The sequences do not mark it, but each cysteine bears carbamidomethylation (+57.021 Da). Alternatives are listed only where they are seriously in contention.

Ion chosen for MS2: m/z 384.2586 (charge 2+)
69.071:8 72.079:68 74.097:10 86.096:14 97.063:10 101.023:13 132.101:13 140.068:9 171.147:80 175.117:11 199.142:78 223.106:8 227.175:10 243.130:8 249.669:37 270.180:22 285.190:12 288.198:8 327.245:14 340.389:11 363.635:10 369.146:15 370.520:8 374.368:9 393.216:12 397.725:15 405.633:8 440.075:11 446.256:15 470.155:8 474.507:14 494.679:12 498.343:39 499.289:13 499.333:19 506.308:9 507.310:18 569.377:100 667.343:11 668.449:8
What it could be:
- VVAPIIR: 90%
Theoretical neutral mass: 766.5065 Da
Error: -5.0 ppm
Share of listed intensity explained: 61%
Backbone bonds with an ion: 5 of 6
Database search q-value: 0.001
Observed mass: 766.503 Da
Order not fixed by the main ion series: P4-I5
Labelled peaks: imm(V) 72.079, imm(L/I) 86.096, a2 171.147, y1 175.117, b2 199.142, II internal 227.175, y4 2+ 249.669, b3 270.180, y5 2+ 285.190, y2 288.198, y4 498.343, y5 569.377, y6 668.449

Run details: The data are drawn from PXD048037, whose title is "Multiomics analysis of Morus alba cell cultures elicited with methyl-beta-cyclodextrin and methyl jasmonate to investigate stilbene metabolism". Sample: Morus alba. Digestion was done with trypsin. Mass spectrometer: 6550 iFunnel Q-TOF LC/MS. Fragmentation method: CID.